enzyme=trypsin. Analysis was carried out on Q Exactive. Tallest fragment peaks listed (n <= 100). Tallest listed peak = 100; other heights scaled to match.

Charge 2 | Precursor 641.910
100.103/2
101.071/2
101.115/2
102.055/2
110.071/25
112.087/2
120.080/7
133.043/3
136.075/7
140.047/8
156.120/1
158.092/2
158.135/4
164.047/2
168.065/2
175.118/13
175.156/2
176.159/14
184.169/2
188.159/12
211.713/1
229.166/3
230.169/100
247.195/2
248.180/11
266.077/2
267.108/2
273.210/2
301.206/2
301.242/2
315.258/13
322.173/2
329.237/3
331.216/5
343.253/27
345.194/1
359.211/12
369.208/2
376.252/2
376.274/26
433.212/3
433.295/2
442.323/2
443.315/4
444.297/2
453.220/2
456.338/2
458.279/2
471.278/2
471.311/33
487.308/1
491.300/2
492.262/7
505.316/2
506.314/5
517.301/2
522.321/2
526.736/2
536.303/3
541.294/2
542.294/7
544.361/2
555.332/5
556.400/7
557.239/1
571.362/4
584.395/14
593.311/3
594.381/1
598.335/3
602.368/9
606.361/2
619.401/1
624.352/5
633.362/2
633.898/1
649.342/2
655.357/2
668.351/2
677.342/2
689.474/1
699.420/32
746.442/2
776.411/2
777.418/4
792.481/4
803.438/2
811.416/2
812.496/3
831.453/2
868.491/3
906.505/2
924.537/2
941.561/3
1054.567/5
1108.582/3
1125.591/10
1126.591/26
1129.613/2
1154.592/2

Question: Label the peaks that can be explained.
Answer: y1 +K(+229.16) 376.274, y2 +E 505.316, y3 +P 602.368, y4 +P 699.420, b1 +(+229.16)-I 343.253, b2 +Q 471.311, b3 +L 584.395, y2-H2O 487.308, a1 315.258, a2 443.315, a3 556.400, imm(Q) 101.071, imm(E) 102.055, tag ion 230.169

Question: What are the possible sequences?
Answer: (+229.16)-IQLPPEK(+229.16)
Reliability: 95%
Lower-ranked matches: nothing close

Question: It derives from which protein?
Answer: Gamma-aminobutyric acid receptor-associated protein-like 2 (NEMVEDRAFT_v1g181063, A7RRA1), residues 68 to 74.

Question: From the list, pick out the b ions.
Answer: b1, b2 and b3.

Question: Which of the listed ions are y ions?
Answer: y1, y2, y3 and y4.

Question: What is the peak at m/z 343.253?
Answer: m/z 343.253 is identified as b1, representing the first residue (I), charge 1+.